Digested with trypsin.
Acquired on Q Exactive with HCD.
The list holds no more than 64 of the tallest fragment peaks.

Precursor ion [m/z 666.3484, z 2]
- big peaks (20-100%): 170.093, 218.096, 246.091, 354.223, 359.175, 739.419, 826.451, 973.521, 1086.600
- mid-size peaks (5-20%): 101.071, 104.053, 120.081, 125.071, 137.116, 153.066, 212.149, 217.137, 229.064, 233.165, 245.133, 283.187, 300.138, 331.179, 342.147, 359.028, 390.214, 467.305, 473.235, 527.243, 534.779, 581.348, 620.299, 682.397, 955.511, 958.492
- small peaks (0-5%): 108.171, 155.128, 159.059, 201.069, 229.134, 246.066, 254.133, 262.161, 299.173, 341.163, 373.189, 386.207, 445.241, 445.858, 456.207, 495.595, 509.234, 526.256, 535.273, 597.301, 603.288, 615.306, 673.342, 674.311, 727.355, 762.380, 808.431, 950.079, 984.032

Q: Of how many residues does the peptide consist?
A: 13 residues long.

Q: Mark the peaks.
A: y1+ (155.128), y2+ (212.149), y3+ (283.187), y4+ (354.223), y5+ (467.305), y6+ (581.348), y7+ (682.397), y8+ (739.419), y9+ (826.451), y10+ (973.521), y11+ (1086.600), b2+ (246.091), b3+ (359.175), y1-H2O+ (137.116), y10-H2O+ (955.511), b2-NH3+ (229.064), b3-H2O+ (341.163), b3-NH3+ (342.147), a2+ (218.096), a3+ (331.179), int ML-CO (217.137), int ML (245.133), int NIA (299.173), int GTNI (386.207), immonium M (104.053), immonium F (120.081)

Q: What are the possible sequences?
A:
1. NMLFSGTNIAAGK[Label:13C(6)15N(2)], probability 99%